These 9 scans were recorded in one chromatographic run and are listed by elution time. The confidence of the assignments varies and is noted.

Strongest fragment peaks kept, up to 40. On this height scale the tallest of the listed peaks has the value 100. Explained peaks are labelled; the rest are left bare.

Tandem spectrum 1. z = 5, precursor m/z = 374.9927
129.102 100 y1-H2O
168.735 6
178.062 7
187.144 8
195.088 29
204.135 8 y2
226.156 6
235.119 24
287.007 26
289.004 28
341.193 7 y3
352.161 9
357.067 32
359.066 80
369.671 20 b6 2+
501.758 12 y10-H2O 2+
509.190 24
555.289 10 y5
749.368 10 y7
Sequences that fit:
  TKPHC(cam)NIGTIGHVDHGK (prob. 90%)

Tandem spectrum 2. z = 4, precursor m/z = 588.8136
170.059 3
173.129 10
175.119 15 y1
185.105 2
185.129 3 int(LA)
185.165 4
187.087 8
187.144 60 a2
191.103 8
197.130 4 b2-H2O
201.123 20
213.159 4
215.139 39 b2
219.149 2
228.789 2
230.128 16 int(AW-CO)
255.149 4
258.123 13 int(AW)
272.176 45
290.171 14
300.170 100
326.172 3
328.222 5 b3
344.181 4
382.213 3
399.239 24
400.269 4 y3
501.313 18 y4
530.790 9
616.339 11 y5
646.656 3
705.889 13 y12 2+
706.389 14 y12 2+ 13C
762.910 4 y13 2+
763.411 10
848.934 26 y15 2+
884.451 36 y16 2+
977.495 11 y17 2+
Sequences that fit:
  TLLAWAGDNPEREGLIDTPKR (prob. 99%)

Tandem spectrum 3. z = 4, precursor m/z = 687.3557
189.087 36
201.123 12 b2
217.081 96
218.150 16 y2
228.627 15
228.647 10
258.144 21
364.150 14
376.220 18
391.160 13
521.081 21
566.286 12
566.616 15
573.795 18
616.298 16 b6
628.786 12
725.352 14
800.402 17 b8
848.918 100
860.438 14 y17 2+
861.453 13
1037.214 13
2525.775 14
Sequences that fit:
  VTTNAEIAQVGTISANGDKEVGEMIAK (prob. 60%)
  none of these (prob. 40%)

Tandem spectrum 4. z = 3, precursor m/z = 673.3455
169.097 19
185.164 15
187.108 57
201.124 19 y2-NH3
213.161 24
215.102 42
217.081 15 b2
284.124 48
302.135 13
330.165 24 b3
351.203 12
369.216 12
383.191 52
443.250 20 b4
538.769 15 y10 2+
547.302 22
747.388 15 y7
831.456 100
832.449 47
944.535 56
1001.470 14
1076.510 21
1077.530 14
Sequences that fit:
  TDILMPALSPTMEEGTLAK (prob. 90%)

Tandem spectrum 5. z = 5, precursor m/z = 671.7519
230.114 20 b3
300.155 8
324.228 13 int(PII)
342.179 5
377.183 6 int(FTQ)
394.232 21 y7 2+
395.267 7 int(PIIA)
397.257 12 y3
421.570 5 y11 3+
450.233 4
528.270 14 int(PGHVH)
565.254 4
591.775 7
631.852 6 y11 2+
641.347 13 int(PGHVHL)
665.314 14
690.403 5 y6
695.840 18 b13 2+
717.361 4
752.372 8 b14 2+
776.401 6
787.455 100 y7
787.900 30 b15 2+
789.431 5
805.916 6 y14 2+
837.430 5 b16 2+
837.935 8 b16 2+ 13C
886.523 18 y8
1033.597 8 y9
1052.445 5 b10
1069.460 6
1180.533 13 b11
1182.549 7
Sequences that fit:
  ATGMKDEDFGKPIIAVANSFTQFVPGHVHLK (prob. 90%)

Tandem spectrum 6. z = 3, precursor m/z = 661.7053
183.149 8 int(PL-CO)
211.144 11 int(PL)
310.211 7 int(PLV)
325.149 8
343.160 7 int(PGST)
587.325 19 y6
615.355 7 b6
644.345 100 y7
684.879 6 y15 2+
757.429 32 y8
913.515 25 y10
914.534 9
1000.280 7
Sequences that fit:
  ASFPLVPGSTIGVLGGGQLGR (prob. 90%)

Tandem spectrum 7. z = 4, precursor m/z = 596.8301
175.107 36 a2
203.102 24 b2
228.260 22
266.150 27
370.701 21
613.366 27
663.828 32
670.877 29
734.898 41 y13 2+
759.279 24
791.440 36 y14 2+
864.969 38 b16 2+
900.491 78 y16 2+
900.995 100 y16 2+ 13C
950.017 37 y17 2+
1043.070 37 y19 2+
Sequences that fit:
  TTPSVVAFLEDGERLIGQPAKR (prob. 90%)

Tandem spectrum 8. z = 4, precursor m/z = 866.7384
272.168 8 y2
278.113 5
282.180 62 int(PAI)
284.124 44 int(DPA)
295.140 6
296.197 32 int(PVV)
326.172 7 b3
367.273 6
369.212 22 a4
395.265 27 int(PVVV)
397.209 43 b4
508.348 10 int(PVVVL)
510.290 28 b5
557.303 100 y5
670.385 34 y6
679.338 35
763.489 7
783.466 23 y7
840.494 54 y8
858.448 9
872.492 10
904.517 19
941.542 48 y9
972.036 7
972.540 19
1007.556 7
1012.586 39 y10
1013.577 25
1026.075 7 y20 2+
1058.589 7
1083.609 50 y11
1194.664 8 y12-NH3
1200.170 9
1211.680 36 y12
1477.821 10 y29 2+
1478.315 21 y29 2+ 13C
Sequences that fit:
  IDPAIPVVVLSTAHPAKFPEAVQAATGLLPSTPR (prob. 90%)

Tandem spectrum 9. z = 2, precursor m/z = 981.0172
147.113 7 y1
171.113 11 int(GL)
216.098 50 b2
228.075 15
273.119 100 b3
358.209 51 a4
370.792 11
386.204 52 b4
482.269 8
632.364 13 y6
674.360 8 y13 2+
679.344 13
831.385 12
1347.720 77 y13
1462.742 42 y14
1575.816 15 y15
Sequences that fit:
  SQGLIDPATEAFVDSVLAK (prob. 90%)

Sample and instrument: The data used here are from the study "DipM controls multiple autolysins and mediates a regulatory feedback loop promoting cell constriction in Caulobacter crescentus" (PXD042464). The sample comes from Caulobacter vibrioides. Recorded for this sample: strain: NA1000 derivative; material: cells; extract: anti-FLAG co-immunoprecipitation after formaldehyde crosslinking. Proteins were subjected to digestion with trypsin. Fragmentation was carried out by HCD, with Q Exactive Plus as the instrument.